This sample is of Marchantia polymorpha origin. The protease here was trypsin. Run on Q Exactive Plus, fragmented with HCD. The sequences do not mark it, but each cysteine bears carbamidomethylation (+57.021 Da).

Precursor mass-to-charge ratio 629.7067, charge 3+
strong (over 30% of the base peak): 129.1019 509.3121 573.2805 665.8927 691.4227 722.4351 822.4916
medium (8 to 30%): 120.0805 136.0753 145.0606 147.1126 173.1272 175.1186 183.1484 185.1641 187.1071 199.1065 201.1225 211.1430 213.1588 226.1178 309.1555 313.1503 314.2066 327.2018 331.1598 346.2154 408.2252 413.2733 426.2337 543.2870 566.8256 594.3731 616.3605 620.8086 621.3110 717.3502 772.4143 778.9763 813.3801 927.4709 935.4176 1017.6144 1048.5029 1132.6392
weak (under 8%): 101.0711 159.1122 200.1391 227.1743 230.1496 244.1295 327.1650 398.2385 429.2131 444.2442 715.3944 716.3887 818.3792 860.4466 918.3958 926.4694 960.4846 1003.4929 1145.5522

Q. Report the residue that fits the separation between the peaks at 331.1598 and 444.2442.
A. The difference is 113.0844, which corresponds to leucine or isoleucine (L/I), residue mass 113.0841.

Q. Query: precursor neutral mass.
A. 1886.098 Da = 3 × (m/z − 1.00728).

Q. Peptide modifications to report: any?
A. The answer is no.

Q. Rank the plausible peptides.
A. GSVSLIVVDPTKPPPKPR - 0.99

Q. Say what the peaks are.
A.
722.4351  y13++
691.4227  y6
665.8927  y12++
822.4916  y15++
509.3121  y9++
226.1178  b3-H2O
778.9763  y14++
327.2018  internal PTK
616.3605  y11++
1017.6144  y9
175.1186  y1
566.8256  y10++
313.1503  b4-H2O
201.1225  internal SL
213.1588  internal IV
346.2154  y6++
331.1598  b4
187.1071  internal SV
173.1272  internal SL-CO
314.2066  internal SLI
199.1065  internal PT
426.2337  b5-H2O
413.2733  internal VSLI
185.1641  internal IV-CO
594.3731  y5
145.0606  b2
1132.6392  y10
230.1496  internal TK
244.1295  b3
444.2442  b5
227.1743  internal LI
159.1122  internal SV-CO

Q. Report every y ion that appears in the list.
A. y1, y5, y6, y9, y10, y11, y12, y13, y14 and y15.

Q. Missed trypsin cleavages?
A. Zero.

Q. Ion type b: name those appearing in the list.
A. b2, b3, b4 and b5.